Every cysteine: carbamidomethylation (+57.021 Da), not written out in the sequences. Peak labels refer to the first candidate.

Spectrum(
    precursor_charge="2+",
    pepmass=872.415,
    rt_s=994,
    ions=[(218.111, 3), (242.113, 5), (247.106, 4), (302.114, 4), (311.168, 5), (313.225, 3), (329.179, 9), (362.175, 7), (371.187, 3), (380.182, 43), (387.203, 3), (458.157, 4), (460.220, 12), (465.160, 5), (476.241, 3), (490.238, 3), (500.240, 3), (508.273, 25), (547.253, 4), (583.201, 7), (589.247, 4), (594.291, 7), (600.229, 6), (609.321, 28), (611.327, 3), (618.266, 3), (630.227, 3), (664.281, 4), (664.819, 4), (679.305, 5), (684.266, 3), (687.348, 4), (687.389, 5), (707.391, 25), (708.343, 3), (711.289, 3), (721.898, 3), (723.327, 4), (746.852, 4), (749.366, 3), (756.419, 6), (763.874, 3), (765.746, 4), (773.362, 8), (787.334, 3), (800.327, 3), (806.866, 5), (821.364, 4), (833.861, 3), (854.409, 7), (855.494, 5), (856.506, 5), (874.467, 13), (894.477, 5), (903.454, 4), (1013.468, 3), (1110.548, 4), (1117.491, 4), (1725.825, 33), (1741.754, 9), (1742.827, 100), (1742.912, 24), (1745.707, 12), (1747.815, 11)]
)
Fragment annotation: 380.182 = y3 | 508.273 = y4 | 609.321 = y5 | 894.477 = y7 | 1110.548 = y9 | 708.343 = y12++ | 329.179 = b3 | 460.220 = b4 | 547.253 = b5 | 362.175 = y3-H2O | 806.866 = y14-H2O++ | 311.168 = b3-H2O | 1117.491 = b10-H2O | 773.362 = b14-NH3++ | 387.203 = int. WVT
First choice: LSQMSSTDWVTKPTY
How sure: 99%
Close rivals: none in contention
PTMs: none
Calculated mass: 1742.8185 Da
Explained intensity: 29%
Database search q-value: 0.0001
Protein match: Protein AFG1 (AFG1, P32317)
Position in protein: 495-509
Neutral mass: 1742.815 Da
Order not shown by the fragments: L1-Q3, T7-D8, W9-V10, P13-Y15

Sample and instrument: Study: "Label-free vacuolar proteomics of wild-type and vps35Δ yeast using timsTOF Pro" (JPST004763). The origin of the sample is Saccharomyces cerevisiae. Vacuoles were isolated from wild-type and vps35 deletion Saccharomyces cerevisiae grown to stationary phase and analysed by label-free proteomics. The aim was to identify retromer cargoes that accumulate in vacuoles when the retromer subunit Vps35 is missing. Sample conditions: strain: BY4741; material: isolated vacuoles; genotype: vps35 deletion; time: stationary phase. Digestion was done with trypsin. Instrument for these spectra: timsTOF Pro.